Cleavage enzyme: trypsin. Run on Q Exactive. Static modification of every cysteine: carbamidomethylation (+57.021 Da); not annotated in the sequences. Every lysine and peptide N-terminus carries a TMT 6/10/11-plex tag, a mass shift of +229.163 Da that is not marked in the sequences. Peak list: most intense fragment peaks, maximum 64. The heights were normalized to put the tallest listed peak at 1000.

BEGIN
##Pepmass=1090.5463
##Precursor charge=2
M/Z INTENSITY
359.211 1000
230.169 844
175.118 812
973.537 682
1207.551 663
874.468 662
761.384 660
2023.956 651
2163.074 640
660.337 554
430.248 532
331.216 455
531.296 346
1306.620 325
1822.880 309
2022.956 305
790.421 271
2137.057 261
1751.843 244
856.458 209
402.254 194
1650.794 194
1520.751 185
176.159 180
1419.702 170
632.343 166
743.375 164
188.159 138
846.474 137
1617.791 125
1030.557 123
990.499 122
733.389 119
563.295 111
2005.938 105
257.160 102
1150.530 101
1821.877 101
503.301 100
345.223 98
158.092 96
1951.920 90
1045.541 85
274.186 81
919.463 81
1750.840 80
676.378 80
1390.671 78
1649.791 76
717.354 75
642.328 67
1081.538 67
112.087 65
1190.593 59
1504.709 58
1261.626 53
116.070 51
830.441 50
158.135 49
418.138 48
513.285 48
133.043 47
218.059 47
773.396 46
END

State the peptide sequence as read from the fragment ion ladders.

Precursor m/z = 1090.5463, charge = 2+, neutral mass = 2179.078 Da.

From the C-terminus, the y series, with water plus one proton (19.018) as its origin:
y1 175.118: +156.100 = R
y2 274.186: +99.068 = V
y3 345.223: +71.037 = A
y5 563.295: +218.072 = a gap, perhaps A + M(+15.99), or M + S
y6 676.378: +113.083 = L/I
y7 790.421: +114.043 = N
y8 919.463: +129.042 = E
y9 990.499: +71.036 = A
y10 1150.530: +160.031 = C(+57.02)
y11 1207.551: +57.021 = G
y12 1306.620: +99.069 = V
y13 1419.702: +113.082 = L/I
y14 1520.751: +101.049 = T
y15 1649.791: +129.040 = E
y16 1750.840: +101.049 = T
y17 1821.877: +71.037 = A
What is left from the last y ion to MH+: 358.21 = E with the terminal +229.16

Series: b; read from: N-terminus; start: a proton (1.007):
b1 359.211: +358.204 = E with the terminal +229.16
b2 430.248: +71.037 = A
b3 531.296: +101.048 = T
b4 660.337: +129.041 = E
b5 761.384: +101.047 = T
b6 874.468: +113.084 = L/I
b7 973.537: +99.069 = V
b8 1030.557: +57.020 = G
b9 1190.593: +160.036 = C(+57.02)
b10 1261.626: +71.033 = A
b11 1390.671: +129.045 = E
b12 1504.709: +114.038 = N
b13 1617.791: +113.082 = L/I

The steps fix EATETLVGCAENL[218.072]AVR, where a mass stands for residues that they leave open. Mass does not tell L from I, so L stands for either.

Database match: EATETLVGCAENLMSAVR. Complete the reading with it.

MS weighs 218.073, for the gap of 218.072.
Peptide mass: 2179.082 Da (calculated).

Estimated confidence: 0.99
Fragment ions: 112.09: R-NH3 immonium, 133.04: C(cam) immonium, 158.09: y1-NH3, 175.12: y1, 218.06: int. GC, 230.17: tag ion, 257.16: y2-NH3, 274.19: y2, 331.22: a1, 345.22: y3, 359.21: b1, 402.25: a2, 418.14: int. GCAE, 430.25: b2, 503.30: a3, 513.29: b3-H2O, 531.30: b3, 563.30: y5, 632.34: a4, 642.33: b4-H2O, 660.34: b4, 676.38: y6, 733.39: a5, 743.38: b5-H2O, 761.38: b5, 773.40: y7-NH3, 790.42: y7, 846.47: a6, 856.46: b6-H2O, 874.47: b6, 919.46: y8, 973.54: b7, 990.50: y9, 1030.56: b8, 1081.54: parent-H2O^2, 1150.53: y10, 1190.59: b9, 1207.55: y11, 1261.63: b10, 1306.62: y12, 1390.67: b11, 1419.70: y13, 1504.71: b12, 1520.75: y14, 1617.79: b13, 1649.79: y15, 1750.84: y16, 1821.88: y17